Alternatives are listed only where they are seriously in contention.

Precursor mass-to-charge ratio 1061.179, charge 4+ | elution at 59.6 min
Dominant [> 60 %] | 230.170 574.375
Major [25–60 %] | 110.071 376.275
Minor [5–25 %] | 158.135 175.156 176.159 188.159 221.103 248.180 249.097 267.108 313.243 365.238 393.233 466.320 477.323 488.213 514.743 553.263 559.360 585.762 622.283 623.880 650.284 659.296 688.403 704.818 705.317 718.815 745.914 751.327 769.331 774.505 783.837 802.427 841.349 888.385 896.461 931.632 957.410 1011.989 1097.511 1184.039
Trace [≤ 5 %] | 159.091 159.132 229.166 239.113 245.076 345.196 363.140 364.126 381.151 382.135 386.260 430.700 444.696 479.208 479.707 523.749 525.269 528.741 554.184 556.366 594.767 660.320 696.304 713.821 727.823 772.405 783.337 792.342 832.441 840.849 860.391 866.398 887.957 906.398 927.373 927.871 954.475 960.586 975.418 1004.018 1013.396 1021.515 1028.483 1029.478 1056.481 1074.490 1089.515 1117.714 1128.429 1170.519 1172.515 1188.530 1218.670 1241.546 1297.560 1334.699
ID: [+229.1629]-YC[+57.0215]S[+79.9663]EHS[+79.9663]VNEHEDGDGDDDEGDDEEWK[+229.1629]PTK[+229.1629], probability 0.99
Molecular formula: C161[13C]12H254N41[15N]3O74P2S
Calculated monoisotopic mass: 4240.6975 Da
Matched intensity: 61%
Bonds covered: 12 of 28
Protein match: Chromosome-associated kinesin KIF4A (KIF4A, O95239)
Protein positions: 1046-1074
Species: Homo sapiens
Neutral mass: 4240.687 Da
Stretches of unproven order: S3-D14, G15-D18, E19-D21
Fragment ions: 574.38 = y3; 230.17 = whole tag; 110.07 = imm(H); 376.28 = y1; 393.23 = b1; 751.33 = b4-98; 622.28 = b3-98; 931.63 = y4; 267.11 = internal EH; 559.36 = y5^2; 688.40 = y7^2; 745.91 = y8^2; 365.24 = a1; 249.10 = internal EH-18; 553.26 = b2; 477.32 = y2; 888.39 = b5-98; 466.32 = y4^2; 1097.51 = y15^2; 896.46 = y11^2; 623.88 = y6^2; 802.43 = internal EEWK[+229.1629]; 239.11 = internal EH-28; 525.27 = a2; 245.08 = internal ED; 363.14 = internal NEH-18; 364.13 = internal HED-18; 556.37 = y3-18; 381.15 = internal NEH; 444.70 = b5-98^2; 1117.71 = y5; 159.09 = imm(W); 382.14 = internal HED

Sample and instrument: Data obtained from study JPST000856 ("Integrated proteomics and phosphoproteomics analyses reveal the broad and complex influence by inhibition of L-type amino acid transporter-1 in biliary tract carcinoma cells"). Species of origin: Homo sapiens. Sample details: strain: KKU-100; material: biliary tract cancer cells; extract: IMAC phosphopeptide enrichment. The proteins were cleaved with trypsin. The mass spectrometer was Q Exactive.